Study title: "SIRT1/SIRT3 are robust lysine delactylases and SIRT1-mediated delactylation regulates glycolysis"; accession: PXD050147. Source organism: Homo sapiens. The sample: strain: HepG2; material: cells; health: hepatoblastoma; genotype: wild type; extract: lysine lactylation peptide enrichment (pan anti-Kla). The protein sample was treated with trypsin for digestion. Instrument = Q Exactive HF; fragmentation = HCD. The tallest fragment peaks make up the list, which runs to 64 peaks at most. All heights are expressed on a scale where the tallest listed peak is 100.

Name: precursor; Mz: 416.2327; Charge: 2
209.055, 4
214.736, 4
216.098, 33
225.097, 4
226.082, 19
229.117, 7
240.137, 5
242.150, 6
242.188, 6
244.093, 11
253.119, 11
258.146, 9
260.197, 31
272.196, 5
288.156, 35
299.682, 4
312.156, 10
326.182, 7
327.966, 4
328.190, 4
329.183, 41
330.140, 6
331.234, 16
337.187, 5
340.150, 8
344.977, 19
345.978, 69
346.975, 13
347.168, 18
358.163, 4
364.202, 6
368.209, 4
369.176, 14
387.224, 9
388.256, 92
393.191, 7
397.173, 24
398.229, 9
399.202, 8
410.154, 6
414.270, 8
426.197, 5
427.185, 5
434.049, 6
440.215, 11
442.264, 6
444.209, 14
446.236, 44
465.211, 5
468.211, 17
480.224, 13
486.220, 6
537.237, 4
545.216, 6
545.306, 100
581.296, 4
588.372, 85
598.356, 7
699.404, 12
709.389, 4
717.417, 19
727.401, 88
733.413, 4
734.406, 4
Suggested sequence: NEK[Lactyl]GALK, 0.75; another sequence or form, 0.25
Observed mass: 830.451 Da
Labelled peaks: 388.256: y4, 588.372: y5, 329.183: internal K[Lactyl]GA, 216.098: a2, 260.197: y2, 717.417: y6, 226.082: b2-H2O, 331.234: y3, 444.209: b3, 699.404: y6-H2O, 244.093: b2, 242.188: y2-H2O, 442.264: internal K[Lactyl]GAL, 242.150: internal GAL, 426.197: b3-H2O, 427.185: b3-NH3